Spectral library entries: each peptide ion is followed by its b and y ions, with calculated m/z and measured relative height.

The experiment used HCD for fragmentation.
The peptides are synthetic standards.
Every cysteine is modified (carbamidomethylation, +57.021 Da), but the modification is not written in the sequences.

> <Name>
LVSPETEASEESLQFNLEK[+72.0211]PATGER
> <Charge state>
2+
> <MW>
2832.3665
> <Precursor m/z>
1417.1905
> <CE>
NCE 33
ProductMz, Relative, ion
175.119, 20, y1
213.160, 6, b2
361.183, 13, y3
462.231, 13, y4
630.321, 100, y6
830.437, 24, y7
831.428, 11, y14^2
959.479, 19, y8
960.471, 9, y16^2
1072.563, 13, y9
1186.606, 21, y10
1333.675, 16, y11
1461.733, 10, y12

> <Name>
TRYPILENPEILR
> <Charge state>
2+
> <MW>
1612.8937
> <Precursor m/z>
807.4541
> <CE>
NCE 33
ProductMz, Relative, ion
175.119, 73, y1
258.156, 40, b2
288.203, 7, y2
401.287, 26, y3
421.219, 17, b3
437.245, 4, b7^2
492.280, 3, y8^2
542.793, 5, b9^2
597.348, 10, y10^2
607.314, 4, b10^2
627.382, 20, y5
631.356, 7, b5
678.880, 7, y11^2
720.398, 4, b12^2
741.425, 32, y6
744.440, 10, b6
756.930, 9, y12^2
870.468, 19, y7
873.483, 27, b7
983.552, 35, y8
987.526, 39, b8
1096.636, 12, y9
1193.689, 100, y10
1213.621, 52, b10
1326.705, 14, b11
1356.752, 68, y11
1439.789, 17, b12

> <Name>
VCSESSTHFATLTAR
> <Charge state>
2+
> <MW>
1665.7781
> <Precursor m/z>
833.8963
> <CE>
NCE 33
ProductMz, Relative, ion
175.119, 41, y1
260.106, 58, b2
347.138, 11, b3
347.204, 18, y3
458.754, 20, y8^2
460.288, 26, y4
509.277, 7, y9^2
552.793, 8, y10^2
561.336, 34, y5
596.309, 22, y11^2
632.373, 84, y6
660.831, 18, y12^2
704.347, 41, y13^2
779.441, 100, y7
784.362, 52, y14^2
888.352, 16, b8
916.500, 87, y8
1017.548, 60, y9
1035.420, 13, b9
1104.580, 58, y10
1191.612, 78, y11
1320.654, 27, y12
1407.686, 97, y13

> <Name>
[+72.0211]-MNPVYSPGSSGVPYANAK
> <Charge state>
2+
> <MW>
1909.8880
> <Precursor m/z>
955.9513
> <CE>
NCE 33
ProductMz, Relative, ion
147.113, 34, y1
218.150, 14, y2
332.193, 11, y3
403.230, 9, y4
566.293, 4, y5
574.291, 2, y12^2
663.346, 100, y6
797.399, 3, y16^2
819.436, 5, y8
906.468, 6, y9
993.500, 7, y10
1050.521, 7, y11
1147.574, 69, y12
1234.606, 46, y13
1397.670, 26, y14
1593.791, 3, y16

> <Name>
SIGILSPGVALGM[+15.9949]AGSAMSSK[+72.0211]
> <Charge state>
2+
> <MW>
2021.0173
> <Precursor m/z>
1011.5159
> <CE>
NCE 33
ProductMz, Relative, ion
201.123, 38, b2
219.134, 16, y1
258.145, 100, b3
306.166, 19, y2
371.229, 23, b4
484.313, 21, b5
571.345, 20, b6
668.398, 58, b7

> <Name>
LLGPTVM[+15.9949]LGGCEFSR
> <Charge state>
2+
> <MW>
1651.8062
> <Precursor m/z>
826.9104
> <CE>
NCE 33
ProductMz, Relative, ion
175.119, 96, y1
227.175, 47, b2
262.151, 33, y2
284.197, 25, b3
409.219, 50, y3
482.297, 6, b5
538.262, 22, y4
581.366, 4, b6
713.826, 72, y13^2
728.401, 6, b7
755.314, 28, y6
812.336, 100, y7
1426.645, 20, y13

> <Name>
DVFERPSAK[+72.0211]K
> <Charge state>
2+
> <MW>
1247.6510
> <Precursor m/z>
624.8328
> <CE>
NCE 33
ProductMz, Relative, ion
147.113, 46, y1
215.103, 35, b2
347.229, 38, y2
362.171, 6, b3
379.730, 7, y6^2
418.266, 8, y3
444.251, 3, y7^2
491.214, 2, b4
505.298, 5, y4
517.785, 63, y8^2
551.780, 3, b9^2
567.319, 45, y9^2
602.351, 32, y5
647.315, 27, b5
744.367, 2, b6
758.452, 24, y6
831.400, 11, b7
887.495, 38, y7
902.437, 51, b8
1034.563, 100, y8
1102.553, 66, b9

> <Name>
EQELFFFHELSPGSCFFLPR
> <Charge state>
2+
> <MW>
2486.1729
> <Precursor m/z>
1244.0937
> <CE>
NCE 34
ProductMz, Relative, ion
175.119, 100, y1
258.108, 61, b2
272.172, 48, y2
1080.530, 58, y9
1167.562, 56, y10
1409.688, 66, y12

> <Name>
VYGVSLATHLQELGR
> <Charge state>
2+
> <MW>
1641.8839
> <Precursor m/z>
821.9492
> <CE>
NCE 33
ProductMz, Relative, ion
175.119, 50, y1
232.140, 13, y2
263.139, 39, b2
320.160, 75, b3
345.224, 22, y3
419.229, 4, b4
426.738, 11, y7^2
474.267, 13, y4
477.262, 11, y8^2
512.780, 9, y9^2
569.322, 6, y10^2
602.326, 27, y5
612.838, 22, y11^2
662.373, 12, y12^2
690.883, 21, y13^2
715.410, 31, y6
772.415, 22, y14^2
852.469, 52, y7
953.516, 74, y8
1024.553, 83, y9
1137.637, 34, y10
1224.670, 100, y11
1380.759, 43, y13

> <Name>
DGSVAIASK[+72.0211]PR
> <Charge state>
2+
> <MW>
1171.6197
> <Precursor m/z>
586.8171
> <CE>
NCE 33
ProductMz, Relative, ion
173.056, 7, b2
175.119, 15, y1
260.088, 31, b3
272.172, 15, y2
315.682, 1, y5^2
359.156, 7, b4
372.224, 1, y6^2
430.193, 17, b5
472.288, 10, y3
543.277, 1, b6
559.320, 39, y4
614.314, 1, b7
630.357, 93, y5
701.346, 1, b8
743.441, 76, y6
814.478, 100, y7
913.547, 9, y8
1000.579, 1, y9

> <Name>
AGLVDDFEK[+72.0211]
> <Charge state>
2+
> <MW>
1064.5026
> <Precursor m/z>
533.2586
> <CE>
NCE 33
ProductMz, Relative, ion
129.066, 11, b2
242.150, 49, b3
348.177, 29, y2
495.245, 30, y3
610.272, 33, y4
725.299, 95, y5
824.367, 100, y6
937.451, 15, y7
994.473, 30, y8

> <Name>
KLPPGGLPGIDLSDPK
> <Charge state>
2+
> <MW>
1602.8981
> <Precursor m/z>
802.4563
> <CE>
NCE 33
ProductMz, Relative, ion
147.113, 12, y1
242.186, 2, b2
244.166, 98, y2
339.239, 2, b3
359.193, 3, y3
559.309, 8, y5
633.340, 6, y13^2
663.419, 2, b7
681.867, 100, y14^2
738.409, 1, y15^2
941.494, 40, y9
1045.604, 2, b11
1168.621, 6, y12
1265.674, 17, y13
1360.747, 10, b14
1362.726, 6, y14